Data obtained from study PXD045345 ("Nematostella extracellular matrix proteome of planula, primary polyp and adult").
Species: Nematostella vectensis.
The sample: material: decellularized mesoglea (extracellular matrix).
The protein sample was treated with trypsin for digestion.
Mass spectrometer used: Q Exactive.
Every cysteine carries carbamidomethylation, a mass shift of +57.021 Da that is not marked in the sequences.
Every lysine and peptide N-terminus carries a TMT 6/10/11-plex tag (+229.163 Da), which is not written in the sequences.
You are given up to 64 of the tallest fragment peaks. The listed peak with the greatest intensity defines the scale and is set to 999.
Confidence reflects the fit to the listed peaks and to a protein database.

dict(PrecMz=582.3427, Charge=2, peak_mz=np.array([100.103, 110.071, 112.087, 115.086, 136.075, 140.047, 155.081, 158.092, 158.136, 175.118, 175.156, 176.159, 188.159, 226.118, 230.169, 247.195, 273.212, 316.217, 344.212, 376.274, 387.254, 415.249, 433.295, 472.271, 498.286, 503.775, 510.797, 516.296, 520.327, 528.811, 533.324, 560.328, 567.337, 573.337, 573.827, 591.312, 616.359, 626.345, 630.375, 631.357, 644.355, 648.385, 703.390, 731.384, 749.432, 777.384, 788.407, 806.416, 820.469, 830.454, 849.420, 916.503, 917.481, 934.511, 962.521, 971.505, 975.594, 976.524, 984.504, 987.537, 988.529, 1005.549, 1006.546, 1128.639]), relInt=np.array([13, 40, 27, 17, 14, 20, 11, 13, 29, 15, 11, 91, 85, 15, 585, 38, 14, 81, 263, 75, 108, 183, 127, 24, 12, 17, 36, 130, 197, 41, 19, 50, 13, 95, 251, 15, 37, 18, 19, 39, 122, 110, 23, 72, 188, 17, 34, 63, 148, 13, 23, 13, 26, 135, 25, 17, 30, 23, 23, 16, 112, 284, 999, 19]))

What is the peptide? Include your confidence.
NATQSGK [high]

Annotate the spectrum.
whole tag	230.169
b1	344.212
prec-NH3++	573.827
y3	520.327
y5	749.432
b2	415.249
y6	820.469
b3	516.296
y2	433.295
b4	644.355
y4	648.385
a2	387.254
prec-H2O++	573.337
a1	316.217
y1	376.274
b5	731.384
y4-NH3	631.357
a4	616.359
b6	788.407
a5	703.390
y4-H2O	630.375
b4-H2O	626.345
b3-H2O	498.286